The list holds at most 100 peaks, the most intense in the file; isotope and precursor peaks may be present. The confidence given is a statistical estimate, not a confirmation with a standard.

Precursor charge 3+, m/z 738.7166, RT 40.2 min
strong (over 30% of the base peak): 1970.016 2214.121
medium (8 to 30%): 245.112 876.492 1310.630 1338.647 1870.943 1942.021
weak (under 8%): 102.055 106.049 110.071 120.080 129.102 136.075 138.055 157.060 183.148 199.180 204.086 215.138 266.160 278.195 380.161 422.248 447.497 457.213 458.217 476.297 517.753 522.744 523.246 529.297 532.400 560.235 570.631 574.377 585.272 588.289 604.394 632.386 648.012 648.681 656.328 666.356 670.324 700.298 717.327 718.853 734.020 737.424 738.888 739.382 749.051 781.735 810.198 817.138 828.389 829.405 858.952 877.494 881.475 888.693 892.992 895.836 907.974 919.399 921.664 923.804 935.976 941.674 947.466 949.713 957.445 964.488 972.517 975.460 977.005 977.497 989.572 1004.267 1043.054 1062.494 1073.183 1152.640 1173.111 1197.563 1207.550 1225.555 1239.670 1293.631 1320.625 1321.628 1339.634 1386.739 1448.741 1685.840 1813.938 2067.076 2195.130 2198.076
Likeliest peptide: REGNQDKFSYLPIHKGVPE (99%)
Modifications: none | Molecular formula: C99H152N28O30 | Calculated mass: 2213.1229 Da | Precursor mass error: +2.3 ppm | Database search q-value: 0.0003 | Protein: Integrin alpha-6 (ITGA6, E1BFQ6) | Position in protein: 684-702 | Residues whose order the peaks leave open: R1-N4, P12-I13
Fragment annotation:
parent+: 2214.12
b17+: 1970.02
y8+: 876.49
a17+: 1942.02
y2+: 245.11
b11+: 1338.65
b16+: 1870.94
int PIHKGV: 632.39
b8+: 975.46
b18+: 2067.08
b14+: 1685.84
b15+: 1813.94
b10+: 1225.56
b6+: 700.30
y9+: 989.57
y11+: 1239.67
a10+: 1197.56
b7+: 828.39
b8-H2O+: 957.45
b11-H2O+: 1320.63
b11-H2O+ M+1: 1321.63
y6+: 666.36
b9+: 1062.49
F immonium: 120.08
y5+: 529.30
b10-H2O+: 1207.55
y12+: 1386.74
y10+: 1152.64
y8+ M+1: 877.49
Y immonium: 136.08
a8+: 947.47
H immonium: 110.07
b5+: 585.27
b4+: 457.21
int PIHK: 476.30
b17-NH3++: 977.01
b16++: 935.98
int HKGV: 422.25
b9-H2O++: 522.74
int HK: 266.16
b4+ M+1: 458.22
E immonium: 102.06

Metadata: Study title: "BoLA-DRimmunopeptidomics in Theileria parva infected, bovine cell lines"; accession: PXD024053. The sample originates from Bos taurus. Note that the peptides were measured with no protease digestion.